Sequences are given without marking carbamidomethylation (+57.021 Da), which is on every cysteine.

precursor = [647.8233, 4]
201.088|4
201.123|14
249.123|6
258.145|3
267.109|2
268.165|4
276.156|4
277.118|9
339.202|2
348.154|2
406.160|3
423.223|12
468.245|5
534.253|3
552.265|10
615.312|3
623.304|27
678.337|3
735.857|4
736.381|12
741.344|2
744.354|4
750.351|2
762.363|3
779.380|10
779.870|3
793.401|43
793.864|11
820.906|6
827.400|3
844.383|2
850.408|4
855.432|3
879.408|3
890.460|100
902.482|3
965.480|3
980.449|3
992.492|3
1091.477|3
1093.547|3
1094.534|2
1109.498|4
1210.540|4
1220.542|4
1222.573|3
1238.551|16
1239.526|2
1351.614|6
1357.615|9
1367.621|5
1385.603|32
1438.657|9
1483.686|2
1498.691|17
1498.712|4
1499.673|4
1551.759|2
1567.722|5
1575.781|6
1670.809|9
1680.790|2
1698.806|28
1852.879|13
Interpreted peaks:
276.156,y2
423.223,y3
552.265,y4
623.304,y5
736.381,y6
793.401,y7
890.460,y8
201.123,b2
844.383,b7
1367.621,b11
1438.657,b12
1698.806,b14
1852.879,b16
258.145,y2-H2O
534.253,y4-H2O
735.857,y13-NH3++
1567.722,b13-H2O
1680.790,b14-H2O
1670.809,a14
201.088,int. EA
249.123,int. FE-CO
267.109,int. EH
268.165,int. LPG
277.118,int. FE
339.202,int. PGLA
348.154,int. EAF
406.160,int. FEE
468.245,int. PGLAE
615.312,int. PGLAEF
Best hit: TVFEETHKEHEAFLPGLAEFEK
Confidence in the match: very strong
Also possible: -
Modified residues: none
Calculated monoisotopic mass: 2587.2595 Da
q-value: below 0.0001
Protein: Hemerythrin-like domain-containing protein (SMACR_01557, A0A8S8ZWT3)
Residues: 136-157
Organism: Sordaria macrospora

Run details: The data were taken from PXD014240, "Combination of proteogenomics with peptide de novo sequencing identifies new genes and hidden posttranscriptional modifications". Organism: Sordaria macrospora. Proteins were proteolysed with trypsin.